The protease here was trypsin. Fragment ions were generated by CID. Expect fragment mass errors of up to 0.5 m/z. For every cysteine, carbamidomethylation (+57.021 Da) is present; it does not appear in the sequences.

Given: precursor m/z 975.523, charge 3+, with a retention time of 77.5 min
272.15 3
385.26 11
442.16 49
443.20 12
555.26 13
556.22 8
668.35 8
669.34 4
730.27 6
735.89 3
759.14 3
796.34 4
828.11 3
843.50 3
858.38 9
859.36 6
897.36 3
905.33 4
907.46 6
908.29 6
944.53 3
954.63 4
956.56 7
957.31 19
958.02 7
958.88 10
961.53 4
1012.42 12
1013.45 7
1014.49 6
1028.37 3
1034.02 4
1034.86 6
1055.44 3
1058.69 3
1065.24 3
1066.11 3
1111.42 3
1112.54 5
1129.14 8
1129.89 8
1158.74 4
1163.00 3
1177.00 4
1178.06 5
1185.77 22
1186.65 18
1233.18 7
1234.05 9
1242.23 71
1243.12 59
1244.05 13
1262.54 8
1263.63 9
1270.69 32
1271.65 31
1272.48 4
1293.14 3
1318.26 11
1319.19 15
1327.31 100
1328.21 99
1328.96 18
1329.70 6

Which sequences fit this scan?
VIQFLEKPGGADLEGMQVDTQILGLPR
P(correct): 99%

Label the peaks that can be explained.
{"272.15": "y2", "385.26": "y3", "442.16": "y4", "443.20": "y4 13C", "555.26": "y5", "668.35": "y6", "669.34": "y6 13C", "730.27": "b6", "796.34": "y7", "843.50": "b16^2+", "858.38": "b7", "859.36": "b7 13C", "897.36": "y8", "907.46": "b17^2+", "957.31": "y18^2+ or b18^2+", "1012.42": "y9 or b9", "1034.02": "y20^2+", "1112.54": "a11", "1129.14": "b21^2+", "1185.77": "b22^2+", "1242.23": "b23^2+", "1270.69": "b24^2+", "1318.26": "b25-18^2+", "1327.31": "b25^2+"}

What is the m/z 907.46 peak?
m/z 907.46 is assigned as b17^2+, that is, the first 17 residues (VIQFLEKPGGADLEGMQ), charge 2+.

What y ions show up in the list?
y2, y3, y4, y5, y6, y7, y8 and y20.

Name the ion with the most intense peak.
m/z 1327.31 represents b25^2+, namely the first 25 residues (VIQFLEKPGGADLEGMQVDTQILGL), charge 2+.